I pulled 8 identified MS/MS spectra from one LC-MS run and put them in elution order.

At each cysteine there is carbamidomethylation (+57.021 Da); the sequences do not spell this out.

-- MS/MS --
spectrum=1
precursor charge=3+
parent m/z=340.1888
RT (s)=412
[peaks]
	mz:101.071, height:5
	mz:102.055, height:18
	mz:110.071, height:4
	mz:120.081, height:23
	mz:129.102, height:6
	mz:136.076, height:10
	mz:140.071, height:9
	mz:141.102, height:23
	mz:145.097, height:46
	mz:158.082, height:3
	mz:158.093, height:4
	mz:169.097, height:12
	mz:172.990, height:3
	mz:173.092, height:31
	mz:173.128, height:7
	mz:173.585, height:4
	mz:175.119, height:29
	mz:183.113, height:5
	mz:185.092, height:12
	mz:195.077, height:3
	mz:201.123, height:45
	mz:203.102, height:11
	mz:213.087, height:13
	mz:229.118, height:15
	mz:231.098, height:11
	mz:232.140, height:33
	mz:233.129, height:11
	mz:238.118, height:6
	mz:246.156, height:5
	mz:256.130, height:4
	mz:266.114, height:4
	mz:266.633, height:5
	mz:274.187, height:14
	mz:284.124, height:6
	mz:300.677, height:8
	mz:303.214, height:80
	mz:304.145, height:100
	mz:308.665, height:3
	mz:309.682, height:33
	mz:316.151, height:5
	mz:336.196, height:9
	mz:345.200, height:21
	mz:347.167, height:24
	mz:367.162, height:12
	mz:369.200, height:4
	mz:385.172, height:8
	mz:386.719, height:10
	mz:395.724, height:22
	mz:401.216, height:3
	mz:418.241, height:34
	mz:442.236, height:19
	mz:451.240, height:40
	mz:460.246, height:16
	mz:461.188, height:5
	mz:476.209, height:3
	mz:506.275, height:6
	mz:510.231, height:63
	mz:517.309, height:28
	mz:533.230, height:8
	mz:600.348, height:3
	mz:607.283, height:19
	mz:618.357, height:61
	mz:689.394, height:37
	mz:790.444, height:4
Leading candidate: VETATVDKR
Chance of being right: 0.99
Ion assignments:
mz,ion
102.055,imm E
145.097,internal TA-CO
158.093,y1-NH3
173.092,internal TA
175.119,y1
201.123,a2
203.102,internal ET-CO
213.087,internal ET-H2O
229.118,b2
231.098,internal ET
300.677,y5-H2O^2
303.214,y2
309.682,y5^2
316.151,internal TVD
336.196,y6-H2O^2
345.200,y6^2
386.719,y7-H2O^2
395.724,y7^2
401.216,y3-NH3
418.241,y3
451.240,y8-H2O^2
460.246,y8^2
517.309,y4
600.348,y5-H2O
618.357,y5
689.394,y6
790.444,y7

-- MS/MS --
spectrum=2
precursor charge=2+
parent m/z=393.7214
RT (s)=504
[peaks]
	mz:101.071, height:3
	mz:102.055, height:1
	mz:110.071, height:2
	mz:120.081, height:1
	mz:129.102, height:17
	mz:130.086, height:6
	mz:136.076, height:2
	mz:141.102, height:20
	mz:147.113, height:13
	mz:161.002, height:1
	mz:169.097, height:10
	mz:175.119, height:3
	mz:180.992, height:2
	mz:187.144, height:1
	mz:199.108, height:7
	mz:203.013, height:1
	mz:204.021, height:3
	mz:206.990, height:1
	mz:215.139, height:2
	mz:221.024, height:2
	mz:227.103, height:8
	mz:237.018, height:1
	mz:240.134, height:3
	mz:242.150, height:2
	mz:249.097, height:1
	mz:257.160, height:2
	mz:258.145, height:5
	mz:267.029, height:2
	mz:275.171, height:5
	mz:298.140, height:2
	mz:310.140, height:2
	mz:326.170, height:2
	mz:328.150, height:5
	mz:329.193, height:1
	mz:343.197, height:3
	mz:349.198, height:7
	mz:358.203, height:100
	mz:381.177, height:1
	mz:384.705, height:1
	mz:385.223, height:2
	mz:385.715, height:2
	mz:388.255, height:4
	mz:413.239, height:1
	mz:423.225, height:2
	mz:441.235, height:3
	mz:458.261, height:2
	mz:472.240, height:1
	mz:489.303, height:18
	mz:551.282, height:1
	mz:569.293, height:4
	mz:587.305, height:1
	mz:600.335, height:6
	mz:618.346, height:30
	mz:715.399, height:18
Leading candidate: APETLQK
Chance of being right: 0.99
Ion assignments:
mz,ion
101.071,imm Q
102.055,imm E
129.102,y1-H2O
130.086,y1-NH3
141.102,a2
147.113,y1
169.097,b2
187.144,internal TL-CO
199.108,internal PE-CO
215.139,internal TL
227.103,internal PE
242.150,internal LQ
257.160,y2-H2O
258.145,y2-NH3
275.171,y2
298.140,b3
310.140,internal PET-H2O
328.150,internal PET
343.197,internal TLQ
349.198,y6-H2O^2
358.203,y6^2
381.177,b4-H2O
388.255,y3
441.235,internal PETL
472.240,internal ETLQ
489.303,y4
569.293,internal PETLQ
600.335,y5-H2O
618.346,y5
715.399,y6

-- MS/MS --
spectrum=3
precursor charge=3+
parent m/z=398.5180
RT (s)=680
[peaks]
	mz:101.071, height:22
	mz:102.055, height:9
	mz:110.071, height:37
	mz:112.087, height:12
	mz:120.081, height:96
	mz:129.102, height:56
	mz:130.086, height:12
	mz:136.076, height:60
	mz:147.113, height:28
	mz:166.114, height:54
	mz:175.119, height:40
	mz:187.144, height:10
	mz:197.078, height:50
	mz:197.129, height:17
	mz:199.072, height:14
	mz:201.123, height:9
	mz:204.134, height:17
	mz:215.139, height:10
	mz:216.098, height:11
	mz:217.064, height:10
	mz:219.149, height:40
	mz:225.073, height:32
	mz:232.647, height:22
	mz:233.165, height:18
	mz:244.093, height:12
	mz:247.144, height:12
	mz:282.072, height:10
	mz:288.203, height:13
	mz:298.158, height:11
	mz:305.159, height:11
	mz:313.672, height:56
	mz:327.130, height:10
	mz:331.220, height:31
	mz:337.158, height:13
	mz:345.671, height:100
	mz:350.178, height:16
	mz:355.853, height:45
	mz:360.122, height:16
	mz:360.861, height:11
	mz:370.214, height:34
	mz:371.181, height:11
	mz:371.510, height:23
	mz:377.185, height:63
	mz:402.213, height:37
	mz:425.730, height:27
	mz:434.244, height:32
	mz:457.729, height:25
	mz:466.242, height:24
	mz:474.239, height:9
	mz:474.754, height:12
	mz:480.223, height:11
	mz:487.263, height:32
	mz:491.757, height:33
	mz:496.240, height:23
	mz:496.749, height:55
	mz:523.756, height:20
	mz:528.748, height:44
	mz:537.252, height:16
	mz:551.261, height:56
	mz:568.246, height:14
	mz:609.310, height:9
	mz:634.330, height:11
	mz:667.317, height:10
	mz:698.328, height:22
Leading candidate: M[Oxidation]DQLPM[Oxidation]DRR
Chance of being right: 0.99
Ion assignments:
mz,ion
101.071,imm Q
112.087,imm R-NH3
166.114,y2^2
175.119,y1
199.072,b2-CH4SO
313.672,y5-CH4SO^2
327.130,b3-CH4SO
331.220,y2
337.158,y5-NH3^2
345.671,y5^2
360.122,internal PM[Oxidation]D
370.214,y6-CH4SO^2
377.185,precursor-CH4SO^3
402.213,y6^2
434.244,y7-CH4SO^2
457.729,y7-NH3^2
466.242,y7^2
491.757,y8-CH4SO^2
523.756,y8^2

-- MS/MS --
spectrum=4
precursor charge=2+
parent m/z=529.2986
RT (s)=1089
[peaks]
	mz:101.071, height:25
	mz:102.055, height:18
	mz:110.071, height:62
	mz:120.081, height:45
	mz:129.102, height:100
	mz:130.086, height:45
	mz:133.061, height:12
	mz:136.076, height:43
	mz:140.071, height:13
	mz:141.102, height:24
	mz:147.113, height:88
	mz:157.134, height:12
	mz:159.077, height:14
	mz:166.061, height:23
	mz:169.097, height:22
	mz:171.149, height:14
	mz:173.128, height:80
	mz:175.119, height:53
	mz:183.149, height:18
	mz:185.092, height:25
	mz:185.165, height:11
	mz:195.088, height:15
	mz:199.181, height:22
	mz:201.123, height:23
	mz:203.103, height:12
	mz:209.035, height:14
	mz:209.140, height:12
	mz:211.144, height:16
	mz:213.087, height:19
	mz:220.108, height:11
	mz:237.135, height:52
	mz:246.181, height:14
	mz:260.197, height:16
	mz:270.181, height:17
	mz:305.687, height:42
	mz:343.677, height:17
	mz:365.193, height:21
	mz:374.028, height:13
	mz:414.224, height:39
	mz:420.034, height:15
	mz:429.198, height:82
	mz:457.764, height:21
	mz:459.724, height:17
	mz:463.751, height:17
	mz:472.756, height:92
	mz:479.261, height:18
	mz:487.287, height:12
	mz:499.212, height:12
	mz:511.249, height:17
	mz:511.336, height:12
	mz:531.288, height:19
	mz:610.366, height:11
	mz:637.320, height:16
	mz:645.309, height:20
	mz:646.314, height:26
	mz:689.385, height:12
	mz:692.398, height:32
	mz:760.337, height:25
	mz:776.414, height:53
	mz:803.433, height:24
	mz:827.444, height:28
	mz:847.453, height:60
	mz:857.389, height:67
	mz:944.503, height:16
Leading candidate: LPASTTVSGPK
Chance of being right: 0.99
Ion assignments:
mz,ion
129.102,y1-H2O
130.086,y1-NH3
147.113,y1
183.149,a2
211.144,b2
463.751,y10-H2O^2
472.756,y10^2
487.287,y5
689.385,y7
776.414,y8
847.453,y9
944.503,y10

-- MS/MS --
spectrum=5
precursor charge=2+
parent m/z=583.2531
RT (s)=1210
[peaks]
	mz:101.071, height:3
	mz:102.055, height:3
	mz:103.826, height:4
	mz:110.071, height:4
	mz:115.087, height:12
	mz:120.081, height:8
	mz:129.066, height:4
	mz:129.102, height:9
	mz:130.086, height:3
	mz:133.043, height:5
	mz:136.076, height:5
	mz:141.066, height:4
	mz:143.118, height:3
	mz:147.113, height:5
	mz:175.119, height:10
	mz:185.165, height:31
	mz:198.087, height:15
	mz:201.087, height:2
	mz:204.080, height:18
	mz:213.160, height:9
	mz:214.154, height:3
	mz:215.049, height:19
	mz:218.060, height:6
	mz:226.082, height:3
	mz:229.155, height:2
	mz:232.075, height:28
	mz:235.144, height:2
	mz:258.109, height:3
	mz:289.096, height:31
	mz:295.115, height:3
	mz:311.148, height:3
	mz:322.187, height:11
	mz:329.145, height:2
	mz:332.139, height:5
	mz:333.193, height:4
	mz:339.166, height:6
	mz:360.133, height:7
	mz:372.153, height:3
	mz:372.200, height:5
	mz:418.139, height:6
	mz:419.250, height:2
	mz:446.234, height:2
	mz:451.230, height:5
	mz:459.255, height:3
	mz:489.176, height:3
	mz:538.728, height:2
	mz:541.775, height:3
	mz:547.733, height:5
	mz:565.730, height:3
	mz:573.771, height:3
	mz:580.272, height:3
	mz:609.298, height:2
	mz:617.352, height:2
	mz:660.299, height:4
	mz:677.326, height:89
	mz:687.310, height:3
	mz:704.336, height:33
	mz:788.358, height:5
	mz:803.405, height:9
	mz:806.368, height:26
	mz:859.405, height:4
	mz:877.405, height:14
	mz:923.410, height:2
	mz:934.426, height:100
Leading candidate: ACGAEPEEFR
Chance of being right: 0.99
Ion assignments:
mz,ion
101.071,internal GA-CO
102.055,imm E
120.081,imm F
129.066,internal GA
133.043,imm C(cam)
175.119,y1
201.087,internal AE
204.080,a2
218.060,internal CG
232.075,b2
258.109,internal GAE
289.096,b3
322.187,y2
332.139,a4
339.166,y5^2
360.133,b4
418.139,internal CGAE
451.230,y3
489.176,b5
538.728,y9-H2O^2
547.733,y9^2
580.272,y4
660.299,y5-NH3
677.326,y5
788.358,y6-H2O
806.368,y6
877.405,y7
934.426,y8

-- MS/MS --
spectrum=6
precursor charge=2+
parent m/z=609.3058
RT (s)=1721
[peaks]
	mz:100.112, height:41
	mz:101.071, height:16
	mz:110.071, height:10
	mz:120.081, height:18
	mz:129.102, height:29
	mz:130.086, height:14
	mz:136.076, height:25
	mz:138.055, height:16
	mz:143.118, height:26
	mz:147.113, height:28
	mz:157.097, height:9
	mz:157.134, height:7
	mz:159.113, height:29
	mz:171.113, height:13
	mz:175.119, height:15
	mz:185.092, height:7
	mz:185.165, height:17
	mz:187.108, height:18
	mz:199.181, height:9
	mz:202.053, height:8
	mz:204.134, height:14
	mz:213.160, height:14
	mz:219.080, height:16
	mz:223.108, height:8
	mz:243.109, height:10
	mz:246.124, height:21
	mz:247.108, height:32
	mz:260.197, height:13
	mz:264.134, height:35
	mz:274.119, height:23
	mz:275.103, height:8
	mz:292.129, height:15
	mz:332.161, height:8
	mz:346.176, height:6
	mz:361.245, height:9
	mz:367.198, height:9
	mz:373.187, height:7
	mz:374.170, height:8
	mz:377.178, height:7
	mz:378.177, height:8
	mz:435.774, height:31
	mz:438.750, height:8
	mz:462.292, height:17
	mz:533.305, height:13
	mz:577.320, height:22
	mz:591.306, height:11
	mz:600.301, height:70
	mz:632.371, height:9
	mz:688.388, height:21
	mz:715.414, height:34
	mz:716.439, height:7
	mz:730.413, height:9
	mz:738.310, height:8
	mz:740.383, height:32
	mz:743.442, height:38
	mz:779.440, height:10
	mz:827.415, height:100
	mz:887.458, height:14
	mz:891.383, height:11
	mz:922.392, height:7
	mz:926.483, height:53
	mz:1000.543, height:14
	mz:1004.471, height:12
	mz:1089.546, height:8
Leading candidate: QYVSYDTTLK
Chance of being right: 0.99
Ion assignments:
mz,ion
101.071,a1
129.102,y1-H2O
130.086,y1-NH3
136.076,imm Y
147.113,y1
159.113,internal VS-CO
187.108,internal VS
260.197,y2
264.134,a2
274.119,b2-H2O
275.103,b2-NH3
292.129,b2
361.245,y3
373.187,b3-H2O
374.170,b3-NH3
462.292,y4
577.320,y5
600.301,precursor-H2O^2
738.310,b6-H2O
740.383,y6
827.415,y7
926.483,y8
1089.546,y9

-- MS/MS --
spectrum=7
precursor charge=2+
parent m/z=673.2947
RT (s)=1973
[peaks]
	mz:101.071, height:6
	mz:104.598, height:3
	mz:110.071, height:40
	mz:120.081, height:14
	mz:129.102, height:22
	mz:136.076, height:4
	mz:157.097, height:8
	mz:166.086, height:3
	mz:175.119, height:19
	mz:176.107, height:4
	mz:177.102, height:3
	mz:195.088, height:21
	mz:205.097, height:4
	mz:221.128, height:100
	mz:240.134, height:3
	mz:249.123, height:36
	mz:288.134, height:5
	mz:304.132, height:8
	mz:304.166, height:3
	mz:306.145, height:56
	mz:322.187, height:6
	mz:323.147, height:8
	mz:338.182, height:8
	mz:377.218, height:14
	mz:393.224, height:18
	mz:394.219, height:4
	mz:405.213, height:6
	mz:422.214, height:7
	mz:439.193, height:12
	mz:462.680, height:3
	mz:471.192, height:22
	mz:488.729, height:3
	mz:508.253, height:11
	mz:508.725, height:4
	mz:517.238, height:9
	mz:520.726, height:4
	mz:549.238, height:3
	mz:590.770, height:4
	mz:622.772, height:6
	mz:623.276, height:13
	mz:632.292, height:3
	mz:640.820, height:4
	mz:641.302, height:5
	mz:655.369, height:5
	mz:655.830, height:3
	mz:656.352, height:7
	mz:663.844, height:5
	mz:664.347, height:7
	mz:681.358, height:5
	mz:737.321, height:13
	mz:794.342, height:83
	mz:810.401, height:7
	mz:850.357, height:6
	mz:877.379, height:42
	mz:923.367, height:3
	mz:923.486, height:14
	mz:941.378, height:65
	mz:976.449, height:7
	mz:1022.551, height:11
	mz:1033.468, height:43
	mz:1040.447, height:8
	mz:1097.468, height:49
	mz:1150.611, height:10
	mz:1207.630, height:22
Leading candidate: TFGVM[Oxidation]GNDDAFR
Chance of being right: 0.99
Ion assignments:
mz,ion
120.081,imm F
129.102,internal GV-CO
157.097,internal GV
175.119,y1
177.102,internal FG-CO
205.097,internal FG
221.128,a2
249.123,b2
288.134,b3-H2O
304.132,internal GVM[Oxidation]
304.166,internal FGV
306.145,b3
322.187,y2
377.218,a4
393.224,y3
405.213,b4
439.193,y8-CH4SO^2
462.680,y8-NH3^2
471.192,y8^2
488.729,y9-CH4SO^2
508.253,y4
517.238,y10-CH4SO^2
520.726,y9^2
549.238,y10^2
590.770,y11-CH4SO^2
622.772,y11^2
623.276,y5
737.321,y6
794.342,y7
877.379,y8-CH4SO
923.367,y8-H2O
941.378,y8
976.449,y9-CH4SO
1033.468,y10-CH4SO
1040.447,y9
1097.468,y10
Further peaks fit a co-eluting peptide: HGQVLELTEYR, 2+, precursor 672.85. Ions: b2 195.088, b3 323.147, y2 338.182, b4 422.214, y5 681.358, y6 810.401, y7 923.486, y8 1022.551, y9 1150.611, y10 1207.630

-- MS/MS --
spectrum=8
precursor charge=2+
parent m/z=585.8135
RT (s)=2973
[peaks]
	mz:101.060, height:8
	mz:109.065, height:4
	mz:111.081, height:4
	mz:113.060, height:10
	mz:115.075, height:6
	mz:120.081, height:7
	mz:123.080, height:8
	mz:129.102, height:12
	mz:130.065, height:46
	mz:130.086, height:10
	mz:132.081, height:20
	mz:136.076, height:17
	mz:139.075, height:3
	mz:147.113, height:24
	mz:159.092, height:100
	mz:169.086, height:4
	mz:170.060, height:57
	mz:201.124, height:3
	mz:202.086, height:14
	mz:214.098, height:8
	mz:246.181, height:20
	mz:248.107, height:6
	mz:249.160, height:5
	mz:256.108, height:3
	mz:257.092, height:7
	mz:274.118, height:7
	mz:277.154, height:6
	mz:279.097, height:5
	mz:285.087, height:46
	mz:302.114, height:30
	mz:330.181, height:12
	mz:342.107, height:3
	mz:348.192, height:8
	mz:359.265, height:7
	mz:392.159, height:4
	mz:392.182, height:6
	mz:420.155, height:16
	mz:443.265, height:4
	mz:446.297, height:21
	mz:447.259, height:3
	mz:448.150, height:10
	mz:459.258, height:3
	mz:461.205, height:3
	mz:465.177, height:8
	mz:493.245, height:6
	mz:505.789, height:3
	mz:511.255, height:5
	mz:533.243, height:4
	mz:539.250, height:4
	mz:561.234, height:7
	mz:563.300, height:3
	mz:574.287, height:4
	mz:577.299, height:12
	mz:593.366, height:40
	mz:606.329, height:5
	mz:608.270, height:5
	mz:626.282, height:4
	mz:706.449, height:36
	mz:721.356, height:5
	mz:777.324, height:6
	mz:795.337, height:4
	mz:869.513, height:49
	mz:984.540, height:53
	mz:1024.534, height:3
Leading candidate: WDYLFSIVK
Chance of being right: 0.98
Ion assignments:
mz,ion
120.081,imm F
129.102,y1-H2O
130.086,y1-NH3
136.076,imm Y
147.113,y1
159.092,imm W
201.124,internal SI
246.181,y2
249.160,internal YL-CO
274.118,a2
277.154,internal YL
279.097,internal DY
302.114,b2
330.181,internal LFS-H2O
348.192,internal LFS
359.265,y3
392.182,internal DYL
446.297,y4
447.259,internal FSIV
465.177,b3
511.255,internal YLFS
539.250,internal DYLF
577.299,precursor-NH3^2
593.366,y5
706.449,y6
869.513,y7
984.540,y8

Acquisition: The digesting enzyme was trypsin. Instrument: Orbitrap Exploris 480, HCD.